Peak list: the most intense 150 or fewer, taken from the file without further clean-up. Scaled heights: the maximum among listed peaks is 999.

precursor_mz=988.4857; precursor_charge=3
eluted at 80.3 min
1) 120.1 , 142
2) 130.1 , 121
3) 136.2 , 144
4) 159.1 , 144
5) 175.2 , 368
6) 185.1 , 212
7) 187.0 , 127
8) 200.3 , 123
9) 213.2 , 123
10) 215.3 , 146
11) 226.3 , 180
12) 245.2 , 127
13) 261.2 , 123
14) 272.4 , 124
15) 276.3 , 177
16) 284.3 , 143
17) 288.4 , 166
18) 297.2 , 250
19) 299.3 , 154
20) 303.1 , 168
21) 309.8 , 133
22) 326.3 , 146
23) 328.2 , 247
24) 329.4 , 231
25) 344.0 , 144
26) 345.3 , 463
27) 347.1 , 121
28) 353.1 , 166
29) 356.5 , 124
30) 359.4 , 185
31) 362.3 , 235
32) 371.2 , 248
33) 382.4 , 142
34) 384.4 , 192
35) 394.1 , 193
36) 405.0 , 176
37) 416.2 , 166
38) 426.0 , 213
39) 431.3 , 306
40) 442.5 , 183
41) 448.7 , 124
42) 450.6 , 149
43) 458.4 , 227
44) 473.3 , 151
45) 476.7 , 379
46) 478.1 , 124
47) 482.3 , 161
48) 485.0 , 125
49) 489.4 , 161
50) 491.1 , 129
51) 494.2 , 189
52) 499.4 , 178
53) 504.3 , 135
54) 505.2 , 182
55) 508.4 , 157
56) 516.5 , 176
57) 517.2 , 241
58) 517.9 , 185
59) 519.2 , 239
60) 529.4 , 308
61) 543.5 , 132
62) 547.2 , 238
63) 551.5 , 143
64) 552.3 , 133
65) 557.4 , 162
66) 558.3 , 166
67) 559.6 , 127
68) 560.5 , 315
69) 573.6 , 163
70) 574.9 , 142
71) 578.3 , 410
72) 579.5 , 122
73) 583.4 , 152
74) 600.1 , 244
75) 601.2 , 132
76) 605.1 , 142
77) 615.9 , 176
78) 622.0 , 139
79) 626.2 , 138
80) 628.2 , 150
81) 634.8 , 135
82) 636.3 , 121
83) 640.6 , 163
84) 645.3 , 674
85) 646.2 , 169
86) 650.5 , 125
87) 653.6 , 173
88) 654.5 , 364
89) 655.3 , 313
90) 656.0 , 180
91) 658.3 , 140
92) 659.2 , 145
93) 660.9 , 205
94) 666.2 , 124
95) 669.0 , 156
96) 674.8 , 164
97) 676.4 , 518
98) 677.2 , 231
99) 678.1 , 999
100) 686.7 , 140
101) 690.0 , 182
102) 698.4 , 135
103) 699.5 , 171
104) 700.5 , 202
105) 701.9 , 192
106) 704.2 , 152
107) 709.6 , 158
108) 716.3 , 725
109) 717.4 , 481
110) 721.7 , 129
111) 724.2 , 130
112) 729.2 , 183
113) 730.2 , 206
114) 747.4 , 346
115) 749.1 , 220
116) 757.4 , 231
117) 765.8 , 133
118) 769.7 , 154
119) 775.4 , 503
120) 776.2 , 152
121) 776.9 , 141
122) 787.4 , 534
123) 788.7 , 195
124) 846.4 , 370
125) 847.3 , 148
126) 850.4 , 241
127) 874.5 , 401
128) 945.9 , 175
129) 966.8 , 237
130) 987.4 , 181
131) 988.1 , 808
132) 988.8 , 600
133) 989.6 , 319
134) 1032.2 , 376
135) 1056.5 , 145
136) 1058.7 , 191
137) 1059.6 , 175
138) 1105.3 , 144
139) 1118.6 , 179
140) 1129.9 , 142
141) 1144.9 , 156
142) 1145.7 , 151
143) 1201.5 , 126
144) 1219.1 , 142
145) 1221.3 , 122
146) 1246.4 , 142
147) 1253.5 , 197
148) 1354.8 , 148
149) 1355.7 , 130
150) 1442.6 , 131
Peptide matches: {"AGFEAAEVAWPYTESPQALASAAQTAGLR": "very high"}
PTMs: none; Formula: C132H199N35O43; Calculated mass: 2962.4461 Da; Precursor mass error: -3.7 ppm; Intensity explained: 26%; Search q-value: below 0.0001; Protein: Hydroxypyruvate isomerase (putative) (Hyi, Z4YKI7); Protein positions: 30-58; Taxon: Mus musculus; Measured neutral mass: 2962.435 Da
Assignments:
120.1,immonium F
159.1,immonium W
175.2,y1
328.2,y3-NH3
345.3,y3
547.2,b6
645.3,y6
646.2,y6 isotope
658.3,b7-H2O
676.4,b7
678.1,y14 2+
698.4,y7-H2O
716.3,y7
747.4,a8
775.4,b8
776.2,b8 isotope
787.4,y8
846.4,b9
847.3,b9 isotope
874.5,y9
966.8,y19 2+
1058.7,y11
1144.9,y22 2+
1354.8,y14
1355.7,y14 isotope

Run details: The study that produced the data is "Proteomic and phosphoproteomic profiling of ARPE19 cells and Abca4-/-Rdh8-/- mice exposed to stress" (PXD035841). Species listed for the study: Homo sapiens and Mus musculus. The sample: genotype: Abca4-/-Rdh8-/- double knockout; material: retina. The digest was prepared with trypsin. Acquired on Orbitrap Fusion Lumos with HCD. Low-resolution MS/MS; allow 0.5 m/z on fragment masses.